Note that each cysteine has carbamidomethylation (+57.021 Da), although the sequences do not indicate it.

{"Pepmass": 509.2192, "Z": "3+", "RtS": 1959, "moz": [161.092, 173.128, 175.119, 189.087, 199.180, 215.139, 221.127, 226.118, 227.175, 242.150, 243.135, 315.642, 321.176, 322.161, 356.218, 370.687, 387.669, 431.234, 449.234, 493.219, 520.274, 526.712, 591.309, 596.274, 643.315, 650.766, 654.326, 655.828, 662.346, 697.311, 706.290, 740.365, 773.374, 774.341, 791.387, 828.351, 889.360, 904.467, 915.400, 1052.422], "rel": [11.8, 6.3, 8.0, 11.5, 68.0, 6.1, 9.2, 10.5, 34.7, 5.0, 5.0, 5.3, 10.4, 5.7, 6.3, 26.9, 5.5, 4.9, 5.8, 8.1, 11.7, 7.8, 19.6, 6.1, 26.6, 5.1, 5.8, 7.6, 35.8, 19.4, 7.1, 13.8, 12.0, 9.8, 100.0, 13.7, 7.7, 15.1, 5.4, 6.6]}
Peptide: PQTFYDGSHCSAR, strong, 90%
Modified residues: only the fixed ones; Share of listed intensity explained: 12%; Cleavages seen: 7 of 12; Precursor neutral mass: 1524.636 Da; Residues whose order the peaks leave open: P1-Q2, T3-F4, G7-S8, C10-A12
Fragment matches: 175.119 is y_1 | 493.219 is y_4 | 315.642 is y_5^2 | 387.669 is y_7^2 | 889.360 is y_8 | 1052.422 is y_9 | 526.712 is y_9^2 | 650.766 is y_11^2 | 226.118 is b_2 | 706.290 is y_12-17^2

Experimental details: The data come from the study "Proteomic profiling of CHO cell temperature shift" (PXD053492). The origin of the sample is Cricetulus griseus. Experimental condition: strain: CHO-K1 (monoclonal antibody producing); material: cells; medium: SFM-II; treatment: temperature shift to 31 °C. The digesting enzyme was trypsin. Instrument used: Orbitrap Eclipse. Fragmentation used: HCD.